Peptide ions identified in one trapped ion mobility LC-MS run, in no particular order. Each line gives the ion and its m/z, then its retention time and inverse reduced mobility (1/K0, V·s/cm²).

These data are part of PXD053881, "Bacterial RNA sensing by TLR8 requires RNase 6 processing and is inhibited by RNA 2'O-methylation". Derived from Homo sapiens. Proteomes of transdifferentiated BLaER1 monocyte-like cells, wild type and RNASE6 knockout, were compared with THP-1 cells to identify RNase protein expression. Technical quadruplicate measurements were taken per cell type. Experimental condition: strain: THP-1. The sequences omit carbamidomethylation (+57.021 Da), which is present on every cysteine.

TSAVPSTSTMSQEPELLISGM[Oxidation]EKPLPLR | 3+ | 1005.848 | 75.7 min | 1.163
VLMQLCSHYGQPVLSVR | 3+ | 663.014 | 65.0 min | 0.862
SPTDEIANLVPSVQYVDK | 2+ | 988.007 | 80.7 min | 1.172
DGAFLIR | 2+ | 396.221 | 43.9 min | 0.725
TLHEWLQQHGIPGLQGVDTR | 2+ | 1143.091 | 71.0 min | 1.282
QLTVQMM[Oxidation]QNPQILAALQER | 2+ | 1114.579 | 76.9 min | 1.250
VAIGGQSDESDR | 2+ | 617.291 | 10.6 min | 0.895
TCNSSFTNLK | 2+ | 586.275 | 19.9 min | 0.890
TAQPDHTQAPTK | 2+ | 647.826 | 2.7 min | 0.929
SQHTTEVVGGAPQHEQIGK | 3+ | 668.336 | 12.9 min | 0.863
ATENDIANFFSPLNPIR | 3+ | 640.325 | 87.4 min | 0.884
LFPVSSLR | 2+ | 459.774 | 34.9 min | 0.815
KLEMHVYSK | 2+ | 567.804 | 11.1 min | 0.911
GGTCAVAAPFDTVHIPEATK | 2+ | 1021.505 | 63.2 min | 1.203
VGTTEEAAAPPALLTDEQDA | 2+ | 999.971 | 67.5 min | 1.150
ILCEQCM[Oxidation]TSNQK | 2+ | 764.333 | 9.6 min | 0.987
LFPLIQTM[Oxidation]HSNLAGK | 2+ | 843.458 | 55.5 min | 1.138
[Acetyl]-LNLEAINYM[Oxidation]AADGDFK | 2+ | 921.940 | 80.0 min | 1.134
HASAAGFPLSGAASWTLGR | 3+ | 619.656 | 70.6 min | 0.971
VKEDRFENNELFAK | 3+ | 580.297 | 30.0 min | 0.859
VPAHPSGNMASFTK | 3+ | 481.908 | 22.6 min | 0.766
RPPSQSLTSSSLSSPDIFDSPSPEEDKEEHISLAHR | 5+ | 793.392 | 59.2 min | 0.954
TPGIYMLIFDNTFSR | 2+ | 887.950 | 90.7 min | 1.119
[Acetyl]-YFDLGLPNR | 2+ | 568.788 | 83.6 min | 0.874
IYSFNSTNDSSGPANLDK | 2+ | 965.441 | 46.4 min | 1.118
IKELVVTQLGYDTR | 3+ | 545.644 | 52.5 min | 0.855
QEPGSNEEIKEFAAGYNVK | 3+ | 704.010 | 51.3 min | 0.941
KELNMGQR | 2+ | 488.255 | 6.6 min | 0.810
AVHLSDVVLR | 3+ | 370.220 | 40.2 min | 0.747
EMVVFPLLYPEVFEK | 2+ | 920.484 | 92.9 min | 1.136
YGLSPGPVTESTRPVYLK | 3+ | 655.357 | 53.5 min | 0.898
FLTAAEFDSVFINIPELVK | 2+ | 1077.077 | 95.0 min | 1.214
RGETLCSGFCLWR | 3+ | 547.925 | 64.0 min | 0.790
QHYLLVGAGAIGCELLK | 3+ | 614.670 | 75.0 min | 0.862
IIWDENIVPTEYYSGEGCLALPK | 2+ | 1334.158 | 86.2 min | 1.328
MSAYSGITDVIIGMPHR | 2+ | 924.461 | 75.3 min | 1.214
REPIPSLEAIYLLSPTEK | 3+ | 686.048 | 82.4 min | 0.853
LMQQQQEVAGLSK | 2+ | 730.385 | 29.5 min | 0.986
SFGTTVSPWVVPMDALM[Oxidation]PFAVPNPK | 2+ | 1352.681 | 92.4 min | 1.353
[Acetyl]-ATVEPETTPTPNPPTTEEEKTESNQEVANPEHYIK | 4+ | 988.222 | 59.9 min | 1.033
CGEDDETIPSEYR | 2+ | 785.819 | 31.4 min | 0.999
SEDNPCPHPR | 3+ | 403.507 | 3.2 min | 0.704
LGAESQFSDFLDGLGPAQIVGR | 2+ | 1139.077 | 89.5 min | 1.254
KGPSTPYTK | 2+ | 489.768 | 6.5 min | 0.822
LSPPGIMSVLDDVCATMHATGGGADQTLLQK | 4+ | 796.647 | 91.7 min | 1.001
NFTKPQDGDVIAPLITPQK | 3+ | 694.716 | 63.1 min | 1.003
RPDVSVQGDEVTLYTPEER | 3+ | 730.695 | 51.7 min | 0.882
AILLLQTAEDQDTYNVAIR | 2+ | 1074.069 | 79.8 min | 1.231
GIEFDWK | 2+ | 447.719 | 57.8 min | 0.759
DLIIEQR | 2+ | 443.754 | 32.1 min | 0.802
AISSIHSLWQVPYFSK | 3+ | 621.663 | 78.0 min | 0.812
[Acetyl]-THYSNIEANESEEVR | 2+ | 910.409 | 32.3 min | 1.070
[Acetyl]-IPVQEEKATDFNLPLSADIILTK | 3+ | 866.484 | 86.6 min | 1.130
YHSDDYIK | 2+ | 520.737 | 9.4 min | 0.872
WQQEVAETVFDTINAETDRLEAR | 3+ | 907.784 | 88.3 min | 1.110
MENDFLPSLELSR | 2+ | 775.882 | 78.1 min | 1.019
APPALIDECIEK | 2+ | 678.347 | 34.0 min | 0.963
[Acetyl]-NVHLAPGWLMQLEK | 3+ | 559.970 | 64.1 min | 0.805